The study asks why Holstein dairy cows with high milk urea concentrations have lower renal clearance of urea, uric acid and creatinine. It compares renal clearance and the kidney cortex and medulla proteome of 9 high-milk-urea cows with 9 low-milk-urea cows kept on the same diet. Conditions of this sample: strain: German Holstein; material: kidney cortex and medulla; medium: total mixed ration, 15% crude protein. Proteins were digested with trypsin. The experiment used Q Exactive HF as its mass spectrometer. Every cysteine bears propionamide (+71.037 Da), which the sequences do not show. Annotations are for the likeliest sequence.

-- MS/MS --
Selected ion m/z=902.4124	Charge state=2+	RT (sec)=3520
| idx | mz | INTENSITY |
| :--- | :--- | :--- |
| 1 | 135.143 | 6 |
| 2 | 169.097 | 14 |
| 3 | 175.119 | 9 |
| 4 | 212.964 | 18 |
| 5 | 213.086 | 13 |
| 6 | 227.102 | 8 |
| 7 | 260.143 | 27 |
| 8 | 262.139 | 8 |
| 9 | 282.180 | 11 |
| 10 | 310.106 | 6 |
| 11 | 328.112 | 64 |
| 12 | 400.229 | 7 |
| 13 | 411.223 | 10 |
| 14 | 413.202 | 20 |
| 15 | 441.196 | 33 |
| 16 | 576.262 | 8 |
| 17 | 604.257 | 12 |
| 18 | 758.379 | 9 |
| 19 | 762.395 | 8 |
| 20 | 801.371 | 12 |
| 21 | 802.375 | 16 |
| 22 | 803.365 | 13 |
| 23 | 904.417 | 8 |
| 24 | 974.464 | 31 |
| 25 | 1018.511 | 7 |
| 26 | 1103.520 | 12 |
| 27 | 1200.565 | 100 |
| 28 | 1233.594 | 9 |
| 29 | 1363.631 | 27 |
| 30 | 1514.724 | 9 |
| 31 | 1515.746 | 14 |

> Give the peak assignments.
  175.119 y1 +R
  400.229 y3 +PQ
  762.395 y6 +SFQ
  974.464 y8 +PD
  1103.520 y9 +E
  1200.565 y10 +P
  1363.631 y11 +Y
  213.086 b2 +DP
  328.112 b3 +D
  441.196 b4 +I
  604.257 b5 +Y
  310.106 b3-H2O
  413.202 a4
  576.262 a5
  227.102 internal PE

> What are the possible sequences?
DPDIYPEPDSFQPQR (confidence 0.99)